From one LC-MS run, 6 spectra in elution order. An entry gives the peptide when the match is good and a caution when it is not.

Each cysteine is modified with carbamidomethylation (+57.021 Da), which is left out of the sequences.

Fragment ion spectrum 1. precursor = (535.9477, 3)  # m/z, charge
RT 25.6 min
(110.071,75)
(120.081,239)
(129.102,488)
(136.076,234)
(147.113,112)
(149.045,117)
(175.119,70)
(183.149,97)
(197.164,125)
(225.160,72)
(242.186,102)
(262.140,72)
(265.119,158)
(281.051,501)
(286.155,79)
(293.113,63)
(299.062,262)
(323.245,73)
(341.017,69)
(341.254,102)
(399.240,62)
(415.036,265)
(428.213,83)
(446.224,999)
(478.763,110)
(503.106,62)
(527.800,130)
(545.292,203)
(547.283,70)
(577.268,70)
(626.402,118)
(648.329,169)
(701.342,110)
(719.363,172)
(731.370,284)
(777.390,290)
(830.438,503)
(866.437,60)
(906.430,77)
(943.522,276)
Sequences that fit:
1) KLFYSTFATEDRK [99%]
Elemental formula: C74H112N18O22; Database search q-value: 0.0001
Fragment ions:
120.081	immonium F
129.102	y(1)-H2O
136.076	immonium Y
147.113	y(1)
225.160	b(2)-NH3
242.186	b(2)
547.283	y(4)
648.329	y(5)
719.363	y(6)
866.437	y(7)
Another precursor seems to contribute: KLVWVPSDK [z=2] - y(2) 262.140, b(3) 341.254, y(4) 446.224, y(5) 545.292, b(5) 626.402, y(6) 731.370, y(7) 830.438, y(8) 943.522

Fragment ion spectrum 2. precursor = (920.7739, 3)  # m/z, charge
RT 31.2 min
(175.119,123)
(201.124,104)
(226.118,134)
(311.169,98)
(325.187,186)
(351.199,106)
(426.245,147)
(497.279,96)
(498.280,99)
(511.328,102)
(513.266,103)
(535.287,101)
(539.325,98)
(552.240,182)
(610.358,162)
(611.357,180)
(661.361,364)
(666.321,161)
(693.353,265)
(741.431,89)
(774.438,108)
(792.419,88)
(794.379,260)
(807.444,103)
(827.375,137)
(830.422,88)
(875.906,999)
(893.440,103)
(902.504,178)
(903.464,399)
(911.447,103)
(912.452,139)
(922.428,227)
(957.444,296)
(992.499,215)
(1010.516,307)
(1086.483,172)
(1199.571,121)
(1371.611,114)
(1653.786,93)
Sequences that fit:
1) KTTTYTQSVPPGQGDLEYQMSTTAR [90%]
Elemental formula: C117H186N32O43S; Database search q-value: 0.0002
Fragment ions:
175.119	y(1)
351.199	internal-VPPG
535.287	y(5)
552.240	internal-PPGQGD
666.321	y(6)
794.379	y(7)
827.375	y(15)++
875.906	y(16)++
893.440	b(8)-H2O
911.447	b(8)
957.444	y(8)
992.499	b(9)-H2O
1010.516	b(9)
1086.483	y(9)
1199.571	y(10)
1371.611	y(12)

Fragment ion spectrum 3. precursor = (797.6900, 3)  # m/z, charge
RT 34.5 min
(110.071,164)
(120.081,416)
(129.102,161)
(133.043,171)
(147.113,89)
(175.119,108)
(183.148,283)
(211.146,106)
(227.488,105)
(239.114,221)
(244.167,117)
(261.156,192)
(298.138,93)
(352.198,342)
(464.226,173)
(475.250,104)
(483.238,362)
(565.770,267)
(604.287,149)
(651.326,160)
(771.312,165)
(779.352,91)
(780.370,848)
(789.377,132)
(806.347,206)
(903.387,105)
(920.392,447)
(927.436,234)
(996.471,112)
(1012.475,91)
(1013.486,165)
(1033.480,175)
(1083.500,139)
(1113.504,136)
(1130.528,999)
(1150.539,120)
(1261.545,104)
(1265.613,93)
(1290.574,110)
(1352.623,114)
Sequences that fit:
1) THIMPAEFSSCPLNSDEDVNK [99%]
Elemental formula: C100H155N27O37S2; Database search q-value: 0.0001
Fragment ions:
110.071	immonium H
120.081	immonium F
129.102	y(1)-H2O
133.043	immonium C(cam)
147.113	y(1)
183.148	internal-PL-CO
211.146	internal-PL
239.114	b(2)
261.156	y(2)
298.138	internal-PAE
352.198	b(3)
464.226	b(8)++
475.250	y(4)
483.238	b(4)
565.770	y(10)++
604.287	y(5)
651.326	b(6)
780.370	b(7)
806.347	y(7)
920.392	y(8)
927.436	b(8)
996.471	b(9)-H2O
1033.480	y(9)
1083.500	b(10)-H2O
1113.504	y(10)-NH3
1130.528	y(10)
1261.545	b(11)
1290.574	y(11)

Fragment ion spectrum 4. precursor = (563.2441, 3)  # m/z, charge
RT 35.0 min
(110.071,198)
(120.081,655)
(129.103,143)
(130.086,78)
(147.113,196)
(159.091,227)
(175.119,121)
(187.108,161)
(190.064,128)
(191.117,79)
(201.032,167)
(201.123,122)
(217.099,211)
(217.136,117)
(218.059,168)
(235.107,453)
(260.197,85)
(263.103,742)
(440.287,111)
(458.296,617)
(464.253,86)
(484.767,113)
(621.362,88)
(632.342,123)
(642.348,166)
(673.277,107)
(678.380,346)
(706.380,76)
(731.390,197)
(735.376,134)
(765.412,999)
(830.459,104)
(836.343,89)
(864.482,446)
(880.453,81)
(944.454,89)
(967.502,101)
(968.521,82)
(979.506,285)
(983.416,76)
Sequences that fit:
1) LDEEAFFYHSNCR [90%]
Elemental formula: C74H102N20O24S; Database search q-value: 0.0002
Fragment ions:
110.071	immonium H
120.081	immonium F
175.119	y(1)
201.123	a(2)
673.277	y(5)
836.343	y(6)
983.416	y(7)
Another precursor seems to contribute: FDVSGYPTIK [z=2] - y(1) 147.113, y(2) 260.197, b(2) 263.103, y(4) 458.296, y(5) 621.362, y(6) 678.380, y(7) 765.412, y(8) 864.482, y(9) 979.506

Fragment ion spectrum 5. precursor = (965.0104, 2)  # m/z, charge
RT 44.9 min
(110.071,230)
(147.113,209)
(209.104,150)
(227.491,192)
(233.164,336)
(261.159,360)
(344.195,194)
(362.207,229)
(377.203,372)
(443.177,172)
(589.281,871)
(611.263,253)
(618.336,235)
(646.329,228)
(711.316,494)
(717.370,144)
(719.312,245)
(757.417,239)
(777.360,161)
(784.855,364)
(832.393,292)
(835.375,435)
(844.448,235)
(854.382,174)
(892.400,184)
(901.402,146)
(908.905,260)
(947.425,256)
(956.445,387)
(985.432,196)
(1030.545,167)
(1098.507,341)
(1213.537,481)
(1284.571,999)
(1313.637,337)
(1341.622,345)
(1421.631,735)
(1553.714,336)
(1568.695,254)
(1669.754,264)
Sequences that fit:
1) SMPAGLTLQSVSPQSLQGK [60%]
Fragment ions:
147.113	y(1)
757.417	y(7)
844.448	y(8)
1030.545	y(10)

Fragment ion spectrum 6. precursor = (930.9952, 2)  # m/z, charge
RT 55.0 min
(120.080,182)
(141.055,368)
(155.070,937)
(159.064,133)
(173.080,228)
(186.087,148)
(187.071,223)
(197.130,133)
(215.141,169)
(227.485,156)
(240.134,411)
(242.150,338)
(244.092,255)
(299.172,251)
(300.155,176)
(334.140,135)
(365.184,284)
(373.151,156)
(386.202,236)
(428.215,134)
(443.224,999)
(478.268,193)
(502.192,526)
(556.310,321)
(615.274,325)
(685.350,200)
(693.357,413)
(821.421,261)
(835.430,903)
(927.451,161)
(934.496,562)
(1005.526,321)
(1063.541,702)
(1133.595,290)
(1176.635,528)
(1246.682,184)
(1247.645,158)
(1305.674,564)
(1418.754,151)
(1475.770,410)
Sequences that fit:
1) TVQNLEIELQSQLSMK [99%]
Elemental formula: C79H137N21O28S; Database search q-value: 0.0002
Fragment ions:
365.184	y(3)
443.224	b(4)
478.268	y(4)
556.310	b(5)
685.350	b(6)
693.357	y(6)
821.421	y(7)
934.496	y(8)
1063.541	y(9)
1176.635	y(10)
1305.674	y(11)
1418.754	y(12)

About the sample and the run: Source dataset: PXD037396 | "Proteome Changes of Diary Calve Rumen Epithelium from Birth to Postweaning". The sample comes from Bos taurus. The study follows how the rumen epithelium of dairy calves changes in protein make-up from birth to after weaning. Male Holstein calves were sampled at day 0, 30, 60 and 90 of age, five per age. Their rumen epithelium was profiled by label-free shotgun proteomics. Experimental condition: strain: Holstein; material: rumen epithelium. The peptides result from digestion with trypsin. These are HCD spectra acquired on Q Exactive HF.